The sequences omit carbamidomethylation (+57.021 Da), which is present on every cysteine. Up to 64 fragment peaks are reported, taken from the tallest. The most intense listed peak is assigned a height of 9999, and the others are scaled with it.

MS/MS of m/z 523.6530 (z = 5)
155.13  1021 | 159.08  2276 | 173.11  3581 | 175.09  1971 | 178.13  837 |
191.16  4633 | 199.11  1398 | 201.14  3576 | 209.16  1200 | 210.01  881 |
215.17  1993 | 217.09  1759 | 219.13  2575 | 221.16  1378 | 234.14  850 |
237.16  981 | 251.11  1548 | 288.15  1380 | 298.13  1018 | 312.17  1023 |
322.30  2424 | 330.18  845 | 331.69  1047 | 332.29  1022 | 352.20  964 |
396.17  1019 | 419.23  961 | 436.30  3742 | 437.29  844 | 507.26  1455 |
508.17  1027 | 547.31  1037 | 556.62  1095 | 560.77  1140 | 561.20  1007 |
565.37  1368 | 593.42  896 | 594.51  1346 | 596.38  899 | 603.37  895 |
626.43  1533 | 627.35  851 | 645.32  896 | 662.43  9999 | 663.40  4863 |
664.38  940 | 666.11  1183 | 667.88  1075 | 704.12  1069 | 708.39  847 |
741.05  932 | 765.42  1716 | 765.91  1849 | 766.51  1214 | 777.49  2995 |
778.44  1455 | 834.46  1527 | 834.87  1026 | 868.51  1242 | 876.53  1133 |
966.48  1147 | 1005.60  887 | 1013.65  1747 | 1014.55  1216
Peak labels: 175.09 y1 +R | 322.30 y2 +F | 436.30 y3 +N | 565.37 y4 +E | 662.43 y5 +P | 777.49 y6 +D | 876.53 y7 +V | 1013.65 y8 +H | 159.08 b2 +GT | 765.42 y12++ or b20+++ | 437.29 y3 M+1 | 663.40 y5 M+1 | 778.44 y6 M+1 | 1014.55 y8 M+1
Likeliest peptide: GTFAELSELHCDKLHVDPENFR
P(correct): 0.99
Elemental formula: C114H172N32O37S | Monoisotopic mass: 2613.2282 Da | Bonds covered: 9 of 21 | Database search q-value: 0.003 | Measured neutral mass: 2613.229 Da | Residues whose order the peaks leave open: G1-T2, F3-L14

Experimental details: Proteins were proteolysed with trypsin. The fragments were produced by HCD. MS2 resolution: low (0.5 m/z tolerance).